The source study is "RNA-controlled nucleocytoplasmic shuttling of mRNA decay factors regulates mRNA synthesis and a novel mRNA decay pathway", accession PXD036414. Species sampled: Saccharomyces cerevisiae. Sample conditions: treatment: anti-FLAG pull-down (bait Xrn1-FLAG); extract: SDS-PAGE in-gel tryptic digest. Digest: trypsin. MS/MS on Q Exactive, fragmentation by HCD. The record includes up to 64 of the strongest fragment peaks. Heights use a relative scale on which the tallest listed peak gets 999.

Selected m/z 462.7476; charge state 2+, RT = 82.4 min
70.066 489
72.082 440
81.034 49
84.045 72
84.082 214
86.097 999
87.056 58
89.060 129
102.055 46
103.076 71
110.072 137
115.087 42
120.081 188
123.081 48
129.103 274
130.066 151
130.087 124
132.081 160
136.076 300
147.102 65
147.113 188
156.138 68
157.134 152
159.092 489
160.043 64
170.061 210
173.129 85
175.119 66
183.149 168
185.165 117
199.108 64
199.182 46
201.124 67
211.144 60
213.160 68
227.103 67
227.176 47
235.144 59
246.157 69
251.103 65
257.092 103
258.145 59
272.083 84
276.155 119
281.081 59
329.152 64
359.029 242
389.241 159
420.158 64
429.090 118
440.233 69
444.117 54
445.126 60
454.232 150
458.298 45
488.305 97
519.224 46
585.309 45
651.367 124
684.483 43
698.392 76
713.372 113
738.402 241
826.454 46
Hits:
- WSYVLEK: very high, 99%
Mods: none; Elemental formula: C45H65N9O12; Share of listed intensity explained: 51%; Bonds covered: 6 of 6; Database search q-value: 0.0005; Source protein: Sterol O-acyltransferase 2 (ARE2, P53629); Protein's organism: Saccharomyces cerevisiae; Neutral mass: 923.481 Da; Order not shown by the fragments: none
What each peak is: 72.082 imm V | 84.045 imm E-H2O | 84.082 imm K-NH3 | 86.097 imm L/I | 102.055 imm E | 129.103 y1-H2O | 130.087 y1-NH3 | 136.076 imm Y | 147.113 y1 | 159.092 imm W | 185.165 VL-CO internal | 213.160 VL internal | 251.103 SY internal | 258.145 y2-H2O | 276.155 y2 | 389.241 y3 | 454.232 p-NH3++ | 488.305 y4 | 651.367 y5 | 738.402 y6